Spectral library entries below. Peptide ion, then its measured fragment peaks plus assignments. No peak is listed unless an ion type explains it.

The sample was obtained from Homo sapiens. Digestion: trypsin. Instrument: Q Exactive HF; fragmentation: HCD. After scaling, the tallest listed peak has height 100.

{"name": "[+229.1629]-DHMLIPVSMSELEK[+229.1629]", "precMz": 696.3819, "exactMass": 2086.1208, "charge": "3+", "msms": [[1248.6731,5,"y9"],[1052.5491,16,"y7"],[965.5193,7,"y6"],[839.4644,52,"b5"],[834.4771,28,"y5"],[811.4696,12,"a5"],[747.4451,13,"y4"],[729.4339,6,"y4-H2O"],[726.3804,96,"b4"],[698.3852,17,"a4"],[618.4022,35,"y3"],[613.2965,100,"b3"],[585.3018,18,"a3"],[505.3182,47,"y2"],[487.3081,8,"y2-H2O"],[482.2560,91,"b2"],[454.2607,10,"a2"],[420.2359,9,"b5²⁺"],[376.2758,50,"y1"],[363.6938,30,"b4²⁺"],[345.1971,21,"b1"],[307.1519,23,"b3²⁺"],[284.1604,25,"internal-PVS"],[266.1498,31,"internal-PVS-H2O"],[241.6317,9,"b2²⁺"],[230.1703,35,"tag ion"],[219.0798,5,"internal-SM"],[217.0820,5,"internal-SE"],[197.1285,20,"internal-PV"],[191.0849,5,"internal-SM-CO"],[187.1077,5,"internal-VS"],[169.1336,40,"internal-PV-CO"],[110.0716,5,"immonium H"]]}
Confidence: very high

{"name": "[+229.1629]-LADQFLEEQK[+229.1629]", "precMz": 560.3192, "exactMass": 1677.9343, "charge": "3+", "msms": [[917.5294,3,"b6"],[875.5037,4,"y5"],[804.4450,38,"b5"],[776.4501,23,"a5"],[762.4193,20,"y4"],[744.4084,8,"y4-H2O"],[657.3768,98,"b4"],[633.3769,20,"y3"],[629.3818,15,"a4"],[615.3660,8,"y3-H2O"],[529.3184,86,"b3"],[504.3341,27,"y2"],[487.3077,19,"y2-NH3"],[486.3243,3,"y2-H2O"],[414.2912,15,"b2"],[376.2756,59,"y1"],[343.2541,16,"b1"],[315.2591,7,"a1"],[244.1575,3,"y2-NH3²⁺"],[243.1339,4,"internal-LE"],[230.1703,47,"tag ion"],[215.1391,4,"internal-LE-CO"],[120.0810,100,"immonium F"]]}
Confidence: very high

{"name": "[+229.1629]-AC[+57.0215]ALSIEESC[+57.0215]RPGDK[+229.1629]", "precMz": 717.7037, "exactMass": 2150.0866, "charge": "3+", "msms": [[1103.5609,6,"b8"],[974.5184,13,"b7"],[888.9182,13,"b14²⁺ isotope"],[888.4157,11,"b14²⁺"],[845.4747,8,"b6"],[732.3911,28,"b5"],[714.3806,17,"b5-H2O"],[645.3812,43,"y4"],[548.3243,10,"y3"],[532.2753,25,"b3"],[524.7744,8,"y7²⁺"],[504.2802,11,"a3"],[461.2381,23,"b2"],[433.2433,9,"a2"],[376.2759,44,"y1"],[301.2074,16,"b1"],[273.2123,18,"a1"],[232.0750,8,"internal-C[+57.0215]A"],[230.1704,100,"tag ion"],[201.1234,6,"internal-LS"],[133.0432,11,"immonium C(cam)"],[112.0873,7,"immonium R-NH3"]]}
Confidence: very high

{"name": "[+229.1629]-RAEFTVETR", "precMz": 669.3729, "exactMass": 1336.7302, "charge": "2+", "msms": [[1062.5784,24,"b7"],[1045.5513,10,"b7-NH3"],[1034.5833,33,"a7"],[952.4732,23,"y8"],[933.5353,7,"b6"],[916.5083,8,"b6-NH3"],[905.5404,18,"a6"],[834.4666,11,"b5"],[817.4396,21,"b5-NH3"],[816.4568,7,"b5-H2O"],[752.3937,12,"y6"],[716.3926,15,"b4-NH3"],[660.8588,49,"p-NH3²⁺"],[586.3512,8,"b3"],[569.3246,19,"b3-NH3"],[531.7928,13,"b7²⁺"],[417.7370,8,"b5²⁺"],[386.2712,14,"b1"],[276.1665,100,"y2"],[259.1400,15,"y2-NH3"],[230.1703,34,"tag ion"],[175.1189,55,"y1"],[158.0924,21,"y1-NH3"],[112.0872,9,"immonium R-NH3"]]}
Confidence: very high